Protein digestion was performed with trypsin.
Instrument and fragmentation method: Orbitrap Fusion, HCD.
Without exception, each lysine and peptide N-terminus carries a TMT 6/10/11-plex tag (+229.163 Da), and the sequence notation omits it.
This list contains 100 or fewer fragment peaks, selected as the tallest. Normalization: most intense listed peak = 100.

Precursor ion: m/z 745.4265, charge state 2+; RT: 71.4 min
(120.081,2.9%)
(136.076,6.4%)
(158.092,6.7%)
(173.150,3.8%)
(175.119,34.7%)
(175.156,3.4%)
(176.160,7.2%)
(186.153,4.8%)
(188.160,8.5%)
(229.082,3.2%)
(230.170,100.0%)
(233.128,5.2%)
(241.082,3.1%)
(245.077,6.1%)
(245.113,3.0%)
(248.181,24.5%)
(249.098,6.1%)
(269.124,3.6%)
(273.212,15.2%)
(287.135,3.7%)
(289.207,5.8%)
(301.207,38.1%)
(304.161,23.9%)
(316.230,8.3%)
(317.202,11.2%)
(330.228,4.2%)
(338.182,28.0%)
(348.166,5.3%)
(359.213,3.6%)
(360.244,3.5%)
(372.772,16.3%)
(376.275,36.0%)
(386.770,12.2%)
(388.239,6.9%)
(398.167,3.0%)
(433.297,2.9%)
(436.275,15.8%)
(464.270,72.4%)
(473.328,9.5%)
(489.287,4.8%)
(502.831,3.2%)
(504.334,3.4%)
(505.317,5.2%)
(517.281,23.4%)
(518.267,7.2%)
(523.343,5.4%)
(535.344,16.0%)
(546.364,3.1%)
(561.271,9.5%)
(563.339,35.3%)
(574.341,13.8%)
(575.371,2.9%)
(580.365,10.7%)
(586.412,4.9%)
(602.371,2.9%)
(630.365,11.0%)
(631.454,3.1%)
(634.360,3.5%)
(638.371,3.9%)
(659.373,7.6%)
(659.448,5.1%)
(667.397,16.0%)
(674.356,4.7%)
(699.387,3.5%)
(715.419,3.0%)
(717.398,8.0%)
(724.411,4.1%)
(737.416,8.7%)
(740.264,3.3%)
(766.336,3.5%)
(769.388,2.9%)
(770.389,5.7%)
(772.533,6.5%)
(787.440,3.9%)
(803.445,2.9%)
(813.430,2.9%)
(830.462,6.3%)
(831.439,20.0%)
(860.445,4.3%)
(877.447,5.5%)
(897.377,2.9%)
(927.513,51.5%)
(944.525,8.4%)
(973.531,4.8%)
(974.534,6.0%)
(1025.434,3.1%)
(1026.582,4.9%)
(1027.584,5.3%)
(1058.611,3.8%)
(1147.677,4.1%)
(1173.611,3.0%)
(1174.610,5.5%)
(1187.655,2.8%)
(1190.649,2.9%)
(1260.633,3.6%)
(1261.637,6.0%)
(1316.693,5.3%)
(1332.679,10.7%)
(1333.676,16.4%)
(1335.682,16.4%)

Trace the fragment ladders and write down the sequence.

A neutral mass of 1488.838 Da follows from the precursor at m/z 745.4265 with charge 2+.

With water plus a proton (19.018) as the starting point, the y ladder from the C-terminus reads:
y1 376.275: +357.257 = K(+229.16)
y2 523.343: +147.068 = F
y3 580.365: +57.022 = G
y4 667.397: +87.032 = S
y5 830.462: +163.065 = Y
y6 927.513: +97.051 = P
y7 1026.582: +99.069 = V
Whole peptide (MH+) minus the last y ion: 463.26 = perhaps A + Y, or F + S, or H + P, after taking off the terminal +229.16 (order unknown)

Series: b; read from: N-terminus; start: a proton (1.007):
b1 301.207: +300.200 = A with the terminal +229.16
b2 464.270: +163.063 = Y
b3 563.339: +99.069 = V

Match: AYVPYSGFK, calculated mass 1488.838 Da.

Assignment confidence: 0.99
Peak labels: imm(F) 120.081; imm(Y) 136.076; tag ion 230.170; a1 273.212; b1 301.207; y1 376.275; a2 436.275; b2 464.270; y2 523.343; a3 535.344; b3 563.339; y3 580.365; y4 667.397; y5-NH3 813.430; y5 830.462; y6 927.513; y7 1026.582; y7 M+1 1027.584